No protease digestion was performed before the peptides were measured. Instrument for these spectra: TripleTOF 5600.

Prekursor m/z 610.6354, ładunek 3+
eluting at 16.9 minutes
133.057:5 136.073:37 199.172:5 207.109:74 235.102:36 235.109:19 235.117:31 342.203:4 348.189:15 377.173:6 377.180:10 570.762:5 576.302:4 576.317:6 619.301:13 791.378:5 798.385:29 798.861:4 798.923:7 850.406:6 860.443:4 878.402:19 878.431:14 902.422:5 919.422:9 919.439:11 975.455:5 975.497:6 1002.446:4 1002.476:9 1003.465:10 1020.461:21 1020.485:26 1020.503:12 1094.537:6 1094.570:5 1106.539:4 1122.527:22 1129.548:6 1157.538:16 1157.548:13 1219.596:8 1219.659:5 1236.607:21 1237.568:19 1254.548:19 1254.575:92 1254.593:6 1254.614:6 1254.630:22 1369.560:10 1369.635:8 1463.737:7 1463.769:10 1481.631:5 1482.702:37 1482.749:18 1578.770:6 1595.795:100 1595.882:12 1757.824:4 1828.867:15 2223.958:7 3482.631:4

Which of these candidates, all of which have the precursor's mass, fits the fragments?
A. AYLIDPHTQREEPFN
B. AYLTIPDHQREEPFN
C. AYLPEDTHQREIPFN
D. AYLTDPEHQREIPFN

Selected: A, AYLIDPHTQREEPFN. b and y ions with a match: 14 for A, 9 for B, 8 for C and 8 for D.

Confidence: 99%
Ion assignments:
| m/z | ion |
|---|---|
| 133.057 | y1 |
| 136.073 | immonium Y |
| 207.109 | a2 |
| 235.109 | b2 |
| 235.117 | PH internal |
| 342.203 | LID internal |
| 348.189 | b3 |
| 377.180 | y3 |
| 570.762 | y9-NH3++ |
| 576.302 | b5 |
| 619.301 | y10-NH3++ |
| 791.378 | y6 |
| 798.385 | y13++ |
| 902.422 | y7-NH3 |
| 919.422 | y7 |
| 1002.476 | y8-H2O |
| 1003.465 | y8-NH3 |
| 1020.485 | y8 |
| 1157.538 | y9 |
| 1236.607 | y10-H2O |
| 1237.568 | y10-NH3 |
| 1254.593 | y10 |
| 1369.635 | y11 |
| 1482.702 | y12 |
| 1578.770 | y13-NH3 |
| 1595.795 | y13 |